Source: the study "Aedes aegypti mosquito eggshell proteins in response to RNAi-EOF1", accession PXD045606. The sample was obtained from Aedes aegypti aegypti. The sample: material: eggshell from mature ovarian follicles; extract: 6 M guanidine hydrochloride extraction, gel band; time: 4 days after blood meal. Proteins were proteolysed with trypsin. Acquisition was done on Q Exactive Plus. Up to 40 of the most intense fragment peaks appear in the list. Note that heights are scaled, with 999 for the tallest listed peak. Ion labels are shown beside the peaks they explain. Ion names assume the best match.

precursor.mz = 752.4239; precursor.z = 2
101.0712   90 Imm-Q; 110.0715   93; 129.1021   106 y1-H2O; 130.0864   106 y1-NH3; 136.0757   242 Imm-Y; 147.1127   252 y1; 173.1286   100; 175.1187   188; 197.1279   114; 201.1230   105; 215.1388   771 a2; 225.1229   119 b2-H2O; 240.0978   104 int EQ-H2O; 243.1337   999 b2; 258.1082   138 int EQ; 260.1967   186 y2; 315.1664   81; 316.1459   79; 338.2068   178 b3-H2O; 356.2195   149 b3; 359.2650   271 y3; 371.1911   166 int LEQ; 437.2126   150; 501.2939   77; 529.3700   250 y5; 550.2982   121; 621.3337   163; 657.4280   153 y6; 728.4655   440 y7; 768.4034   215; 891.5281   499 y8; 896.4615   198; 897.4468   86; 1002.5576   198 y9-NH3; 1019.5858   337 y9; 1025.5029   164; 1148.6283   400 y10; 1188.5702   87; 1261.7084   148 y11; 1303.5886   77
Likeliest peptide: ELLEQYAQGIVIK, 0.99
Mods: none; Molecular formula: C69H114N16O21; Calculated mass: 1502.8344 Da; Precursor mass error: -0.8 ppm; Intensity explained: 75%; Bonds covered: 10 of 12; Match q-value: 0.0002; From protein: AAEL006396-PA (AaeL_AAEL006396, Q176E4); Protein positions: 181-193; Protein's organism: Aedes aegypti